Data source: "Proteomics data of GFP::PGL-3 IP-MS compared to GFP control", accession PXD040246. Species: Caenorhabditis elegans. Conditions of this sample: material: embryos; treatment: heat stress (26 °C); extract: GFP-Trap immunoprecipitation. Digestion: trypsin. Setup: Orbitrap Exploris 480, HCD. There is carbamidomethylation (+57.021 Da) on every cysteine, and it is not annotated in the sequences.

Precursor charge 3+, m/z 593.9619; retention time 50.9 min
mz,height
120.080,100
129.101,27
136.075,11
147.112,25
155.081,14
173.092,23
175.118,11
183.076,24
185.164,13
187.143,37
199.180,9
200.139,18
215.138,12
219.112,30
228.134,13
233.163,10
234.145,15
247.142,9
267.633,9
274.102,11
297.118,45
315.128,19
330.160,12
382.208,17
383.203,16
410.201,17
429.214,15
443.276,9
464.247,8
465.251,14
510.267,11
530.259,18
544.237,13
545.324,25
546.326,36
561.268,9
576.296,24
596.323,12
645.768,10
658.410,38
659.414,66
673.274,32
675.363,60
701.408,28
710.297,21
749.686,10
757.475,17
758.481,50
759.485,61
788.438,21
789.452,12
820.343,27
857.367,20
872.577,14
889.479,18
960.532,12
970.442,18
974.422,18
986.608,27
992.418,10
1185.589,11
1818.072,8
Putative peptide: KADNDEFATLVNDLSK [99%]
Mods: none | Chemical formula: C76H122N20O29 | Theoretical neutral mass: 1778.8687 Da | Precursor error: -2.7 ppm | Share of listed intensity explained: 31% | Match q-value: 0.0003 | Protein: C-CAP/cofactor C-like domain-containing protein (cas-2, O02096) | Taxon: Caenorhabditis elegans | Neutral mass: 1778.864 Da
Annotated peaks: imm(F) at 120.080, y_1-H2O at 129.101, y_1 at 147.112, b_2 at 200.139, y_2 at 234.145, b_4 at 429.214, b_5 at 544.237, y_5 at 576.296, b_6 at 673.274, y_6 at 675.363, y_7 at 788.438, b_7 at 820.343, y_9 at 960.532, b_9-H2O at 974.422, b_9 at 992.418